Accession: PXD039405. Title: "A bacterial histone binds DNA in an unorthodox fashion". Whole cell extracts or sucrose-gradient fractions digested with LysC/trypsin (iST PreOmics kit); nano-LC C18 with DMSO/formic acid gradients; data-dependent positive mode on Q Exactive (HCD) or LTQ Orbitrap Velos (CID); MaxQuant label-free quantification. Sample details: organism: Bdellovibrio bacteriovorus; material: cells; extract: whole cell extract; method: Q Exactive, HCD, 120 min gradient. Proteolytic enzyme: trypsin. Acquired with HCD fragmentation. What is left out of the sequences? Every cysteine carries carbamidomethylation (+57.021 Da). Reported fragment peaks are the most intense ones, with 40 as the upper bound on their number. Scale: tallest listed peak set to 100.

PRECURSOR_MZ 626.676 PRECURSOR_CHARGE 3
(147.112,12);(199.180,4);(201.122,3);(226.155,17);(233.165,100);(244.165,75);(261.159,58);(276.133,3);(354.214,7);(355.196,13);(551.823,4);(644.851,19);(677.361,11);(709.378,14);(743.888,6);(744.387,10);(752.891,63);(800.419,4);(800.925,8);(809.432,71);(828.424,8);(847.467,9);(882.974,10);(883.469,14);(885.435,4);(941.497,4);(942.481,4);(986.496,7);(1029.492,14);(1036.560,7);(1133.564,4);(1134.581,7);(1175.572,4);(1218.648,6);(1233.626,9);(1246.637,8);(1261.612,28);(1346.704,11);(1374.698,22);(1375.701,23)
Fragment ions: 147.112 [y1], 244.165 [y2], 677.361 [y6], 847.467 [y8], 551.823 [y10²⁺], 644.851 [y12²⁺], 709.378 [y13²⁺], 752.891 [y14²⁺], 809.432 [y15²⁺], 882.974 [y16²⁺], 261.159 [b2], 226.155 [y2-H2O], 354.214 [y3-H2O], 355.196 [y3-NH3], 743.888 [y14-H2O²⁺], 800.419 [y15-H2O²⁺], 800.925 [y15-NH3²⁺], 233.165 [a2], 201.122 [int. IS], 276.133 [int. FQ], 744.387 [y14-H2O²⁺ 13C], 883.469 [y16²⁺ 13C]
Suggested sequence: LFISEADRVGIGTFQPK
How sure: 0.99
Other candidates: -
Modifications: none
Chemical formula: C86H136N22O25
Monoisotopic mass: 1877.0047 Da
Intensity explained: 76%
Source protein: Serine protein kinase (B9G79_17180, A0A1Z3NCL3)
Protein's organism: Bdellovibrio bacteriovorus
Stretches of unproven order: A6-D7, R8-V9, G10-I11, G12-Q15